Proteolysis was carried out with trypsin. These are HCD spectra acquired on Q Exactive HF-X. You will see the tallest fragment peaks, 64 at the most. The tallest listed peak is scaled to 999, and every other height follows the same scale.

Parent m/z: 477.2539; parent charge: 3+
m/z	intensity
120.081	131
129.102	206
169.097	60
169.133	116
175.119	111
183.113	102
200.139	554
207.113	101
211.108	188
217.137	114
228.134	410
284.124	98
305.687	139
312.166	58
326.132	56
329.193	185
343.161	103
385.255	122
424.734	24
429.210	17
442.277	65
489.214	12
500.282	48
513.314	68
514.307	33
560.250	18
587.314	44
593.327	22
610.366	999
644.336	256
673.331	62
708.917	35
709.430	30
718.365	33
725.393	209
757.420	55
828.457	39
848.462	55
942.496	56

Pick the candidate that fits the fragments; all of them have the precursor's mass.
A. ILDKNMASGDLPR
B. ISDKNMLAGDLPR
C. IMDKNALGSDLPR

Candidate C, IMDKNALGSDLPR. How many b and y ions match? 4 for A, 3 for B and 9 for C.

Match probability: 0.99
Matched peaks: 175.119 -> y1; 217.137 -> a2; 385.255 -> y3; 500.282 -> y4; 587.314 -> y5; 644.336 -> y6; 673.331 -> b6; 757.420 -> y7; 828.457 -> y8; 942.496 -> y9
Likely co-fragmented peptide: NLDPALPGR, charge 2, m/z 476.76; its peaks: 228.134 -> b2; 329.193 -> y3; 343.161 -> b3; 442.277 -> y4; 513.314 -> y5; 610.366 -> y6; 725.393 -> y7